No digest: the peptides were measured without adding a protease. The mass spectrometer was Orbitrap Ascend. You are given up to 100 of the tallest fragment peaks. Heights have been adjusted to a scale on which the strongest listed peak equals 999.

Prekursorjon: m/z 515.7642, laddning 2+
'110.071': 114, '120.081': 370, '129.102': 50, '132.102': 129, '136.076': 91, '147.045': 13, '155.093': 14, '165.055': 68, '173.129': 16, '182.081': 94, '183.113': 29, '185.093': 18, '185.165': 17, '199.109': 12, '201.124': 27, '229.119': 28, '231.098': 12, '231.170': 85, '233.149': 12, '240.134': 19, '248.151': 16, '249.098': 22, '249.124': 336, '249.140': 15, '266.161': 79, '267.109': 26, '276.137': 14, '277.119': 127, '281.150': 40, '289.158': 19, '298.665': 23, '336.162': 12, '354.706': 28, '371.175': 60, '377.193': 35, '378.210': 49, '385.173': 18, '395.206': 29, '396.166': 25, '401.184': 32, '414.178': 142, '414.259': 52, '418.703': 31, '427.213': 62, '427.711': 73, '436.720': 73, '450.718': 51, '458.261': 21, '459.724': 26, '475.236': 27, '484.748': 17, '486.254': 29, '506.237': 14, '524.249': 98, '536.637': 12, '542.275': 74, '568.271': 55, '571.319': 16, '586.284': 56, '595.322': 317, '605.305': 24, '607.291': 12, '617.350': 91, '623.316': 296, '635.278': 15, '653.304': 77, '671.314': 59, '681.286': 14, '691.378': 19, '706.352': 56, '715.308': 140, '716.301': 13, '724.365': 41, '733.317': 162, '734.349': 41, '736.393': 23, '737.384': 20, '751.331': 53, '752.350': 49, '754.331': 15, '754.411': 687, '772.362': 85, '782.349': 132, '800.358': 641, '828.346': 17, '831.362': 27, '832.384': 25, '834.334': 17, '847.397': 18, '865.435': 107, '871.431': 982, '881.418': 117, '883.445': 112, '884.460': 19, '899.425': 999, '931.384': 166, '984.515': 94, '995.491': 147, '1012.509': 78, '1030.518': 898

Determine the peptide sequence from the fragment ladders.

The precursor's neutral mass is 1029.514 Da, given m/z 515.7642 and charge 2+.

Reading from the C-terminal end, the y series starts at water plus a proton (19.018):
y1 132.102: +113.084 = L/I
y2 231.170: +99.068 = V
y(n) 617.350: +386.180 = residues not identified by this step
y(n) 754.411: +137.061 = H
y(n) 883.445: +129.034 = E
Delta (MH+ - last y): 147.08 = F

Start at 1.007 (a proton) and follow the b series from the N-terminus:
b2 277.119: +276.112 = a gap consistent with E + F
b3 414.178: +137.059 = H
b4 542.275: +128.097 = K
b5 671.314: +129.039 = E
b6 800.358: +129.044 = E
b7 899.425: +99.067 = V
From the last b ion to the whole peptide (MH+ - H2O): 113.09 = L/I

Match: FEHKEEVL, calculated mass 1029.513 Da. Caveat: nothing in these steps tells L from I.

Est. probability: 0.99
Peak assignments: 110.07 H immonium; 120.08 F immonium; 132.10 y(1)+; 201.12 internal EV-CO; 229.12 internal EV; 231.17 y(2)+; 249.10 internal EH-H2O; 249.12 a(2)+; 266.16 internal HK; 267.11 internal EH; 277.12 b(2)+; 336.16 b(5)++; 377.19 internal EHK-H2O; 395.21 internal EHK; 396.17 b(3)-H2O+; 414.18 b(3)+; 486.25 internal KEEV; 524.25 internal EHKE; 542.28 b(4)+; 617.35 y(5)+; 653.30 b(5)-H2O+; 671.31 b(5)+; 736.39 y(6)-H2O+; 737.38 y(6)-NH3+; 754.41 y(6)+; 772.36 a(6)+; 782.35 b(6)-H2O+; 800.36 b(6)+; 865.44 y(7)-H2O+; 871.43 a(7)+; 881.42 b(7)-H2O+; 883.45 y(7)+; 899.43 b(7)+; 1030.52 parent+